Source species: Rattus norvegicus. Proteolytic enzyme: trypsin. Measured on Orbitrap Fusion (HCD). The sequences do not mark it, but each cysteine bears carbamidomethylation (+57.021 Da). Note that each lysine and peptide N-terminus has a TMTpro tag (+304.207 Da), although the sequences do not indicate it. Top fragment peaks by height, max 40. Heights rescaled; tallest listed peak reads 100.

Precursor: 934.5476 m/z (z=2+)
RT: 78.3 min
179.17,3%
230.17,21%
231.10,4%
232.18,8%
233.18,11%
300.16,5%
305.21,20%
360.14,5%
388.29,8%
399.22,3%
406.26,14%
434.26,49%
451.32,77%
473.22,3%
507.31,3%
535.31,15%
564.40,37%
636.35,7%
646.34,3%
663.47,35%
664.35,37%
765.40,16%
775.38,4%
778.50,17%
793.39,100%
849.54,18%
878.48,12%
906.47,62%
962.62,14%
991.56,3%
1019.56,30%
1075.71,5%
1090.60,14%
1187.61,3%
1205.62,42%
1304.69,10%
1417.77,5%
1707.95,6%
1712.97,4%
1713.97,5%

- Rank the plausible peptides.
  ETEEILADVLK, probability 99%

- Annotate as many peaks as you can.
  internal-TE: 231.10
internal-LAD: 300.16
whole tag: 305.21
internal-TEE: 360.14
internal-LADV: 399.22
a1: 406.26
b1: 434.26
y1: 451.32
internal-TEEI: 473.22
a2: 507.31
b2: 535.31
y2: 564.40
a3: 636.35
b3-H2O: 646.34
y3: 663.47
b3: 664.35
a4: 765.40
b4-H2O: 775.38
y4: 778.50
b4: 793.39
y5: 849.54
a5: 878.48
b5: 906.47
y6: 962.62
a6: 991.56
b6: 1019.56
y7: 1075.71
b7: 1090.60
b8-H2O: 1187.61
b8: 1205.62
b9: 1304.69
b10: 1417.77